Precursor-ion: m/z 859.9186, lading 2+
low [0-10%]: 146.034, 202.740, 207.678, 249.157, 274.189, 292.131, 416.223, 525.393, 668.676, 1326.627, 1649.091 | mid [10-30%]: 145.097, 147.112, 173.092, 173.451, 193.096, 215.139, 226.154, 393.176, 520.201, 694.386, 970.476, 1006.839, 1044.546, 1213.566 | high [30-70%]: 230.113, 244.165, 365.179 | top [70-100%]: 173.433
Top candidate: TAGYINEFESYSIPK (confidence 0.99)
PTMs: none
Molecular formula: C79H115N17O26
Monoisotopic mass: 1717.8199 Da
Precursor error: +1.6 ppm
Share of listed intensity explained: 54%
Protein: Diguanylate kinase signaling protein (CD630_14210, Q18BU3)
Position in protein: 596-610
Protein's organism: Clostridioides difficile
Precursor neutral mass: 1717.823 Da
Residues the ladder does not order: T1-A2, N6-E7, F8-E9, S10-I13
Ions assigned:
145.10 → a2
147.11 → y1
173.09 → b2
226.15 → y2-H2O
230.11 → b3
244.17 → y2
292.13 → internal-AGY
365.18 → a4
393.18 → b4
520.20 → internal-NEFE
694.39 → y6
970.48 → y8
1213.57 → y10

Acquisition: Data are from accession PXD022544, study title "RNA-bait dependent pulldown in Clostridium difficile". The sample was sourced from Clostridioides difficile 630. Recorded for this sample: strain: 630; material: cell lysate; extract: RNA-bait pull-down eluate (streptavidin beads). The protease used was trypsin. Mass spectrometer: Orbitrap Fusion. Fragmentation method: HCD.